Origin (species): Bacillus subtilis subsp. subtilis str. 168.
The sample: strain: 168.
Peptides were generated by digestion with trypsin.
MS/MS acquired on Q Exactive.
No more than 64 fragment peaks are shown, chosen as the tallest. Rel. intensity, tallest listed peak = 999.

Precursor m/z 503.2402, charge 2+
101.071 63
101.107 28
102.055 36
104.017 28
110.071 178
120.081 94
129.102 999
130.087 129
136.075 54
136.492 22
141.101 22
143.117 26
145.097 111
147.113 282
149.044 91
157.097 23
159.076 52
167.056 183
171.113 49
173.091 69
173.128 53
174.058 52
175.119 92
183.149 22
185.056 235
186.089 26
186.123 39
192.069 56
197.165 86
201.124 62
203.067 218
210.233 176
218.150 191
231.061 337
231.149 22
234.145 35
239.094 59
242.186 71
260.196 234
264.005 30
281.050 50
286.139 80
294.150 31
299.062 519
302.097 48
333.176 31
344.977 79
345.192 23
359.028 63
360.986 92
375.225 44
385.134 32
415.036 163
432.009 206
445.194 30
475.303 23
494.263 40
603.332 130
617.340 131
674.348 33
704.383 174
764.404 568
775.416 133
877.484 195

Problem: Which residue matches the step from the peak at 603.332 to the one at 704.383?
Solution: The observed gap, 101.051, agrees with the residue mass of threonine (T), 101.048.

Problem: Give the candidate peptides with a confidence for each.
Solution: DDATVEDIK (prob. 0.99)

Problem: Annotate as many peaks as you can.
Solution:
101.107  immonium K
102.055  immonium E
129.102  y1-H2O+
130.087  y1-NH3+
147.113  y1+
203.067  a2+
231.061  b2+
242.186  y2-H2O+
260.196  y2+
302.097  b3+
375.225  y3+
385.134  b4-H2O+
445.194  int TVED
603.332  y5+
704.383  y6+
775.416  y7+

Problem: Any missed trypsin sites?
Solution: None present.

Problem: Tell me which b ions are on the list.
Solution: b2 and b3.

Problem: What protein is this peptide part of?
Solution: Aspartate-semialdehyde dehydrogenase (asd, Q04797), residues 261 to 269.

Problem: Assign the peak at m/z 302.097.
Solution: Assignment for m/z 302.097: b3+, i.e. the first 3 residues (DDA), charge 1+.